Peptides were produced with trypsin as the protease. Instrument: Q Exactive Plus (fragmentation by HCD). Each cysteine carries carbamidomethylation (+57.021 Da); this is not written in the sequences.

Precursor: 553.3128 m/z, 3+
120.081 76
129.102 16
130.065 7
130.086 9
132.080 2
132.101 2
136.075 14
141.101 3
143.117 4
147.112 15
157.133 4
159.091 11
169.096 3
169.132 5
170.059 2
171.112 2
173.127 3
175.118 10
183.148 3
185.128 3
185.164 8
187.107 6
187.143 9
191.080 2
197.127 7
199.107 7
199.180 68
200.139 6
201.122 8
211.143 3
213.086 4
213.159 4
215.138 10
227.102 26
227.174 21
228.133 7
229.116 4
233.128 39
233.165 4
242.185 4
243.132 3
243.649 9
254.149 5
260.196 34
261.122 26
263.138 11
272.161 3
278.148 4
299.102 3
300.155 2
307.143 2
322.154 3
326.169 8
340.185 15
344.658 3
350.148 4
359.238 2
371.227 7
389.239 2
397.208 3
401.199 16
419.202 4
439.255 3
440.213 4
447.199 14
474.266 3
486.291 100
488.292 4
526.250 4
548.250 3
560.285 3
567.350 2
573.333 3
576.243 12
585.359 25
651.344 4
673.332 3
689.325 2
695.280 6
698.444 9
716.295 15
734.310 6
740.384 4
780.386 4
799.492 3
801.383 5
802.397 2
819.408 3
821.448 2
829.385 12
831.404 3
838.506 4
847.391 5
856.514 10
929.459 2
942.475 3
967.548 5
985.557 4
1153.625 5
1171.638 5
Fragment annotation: 486.291 y4; 199.180 a2; 260.196 y2; 585.359 y5; 227.174 b2; 129.102 y1-H2O; 401.199 internal EGTI; 147.112 y1; 340.185 internal PEI; 136.075 imm. Y; 447.199 internal PYW; 576.243 internal PYWE; 159.091 imm. W; 856.514 y8; 130.086 y1-NH3; 698.444 y6; 243.649 y4^2; 326.169 internal VPE; 371.227 y3-H2O; 734.310 internal PYWEGT; 967.548 y9-H2O; 1171.638 y10; 254.149 internal GTI-H2O; 1153.625 y10-H2O; 838.506 y8-H2O; 242.185 y2-H2O; 985.557 y9; 439.255 internal IVPE; 560.285 internal LPYW; 799.492 y7; 272.161 internal GTI; 942.475 b8-H2O; 567.350 y5-H2O; 389.239 y3
Potential peptides: {"LLPYWEGTIVPEIK": "near certain, 99%"}
Mods: none
Calculated monoisotopic mass: 1656.9127 Da
Intensity explained: 51%
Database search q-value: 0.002
Neutral mass: 1656.917 Da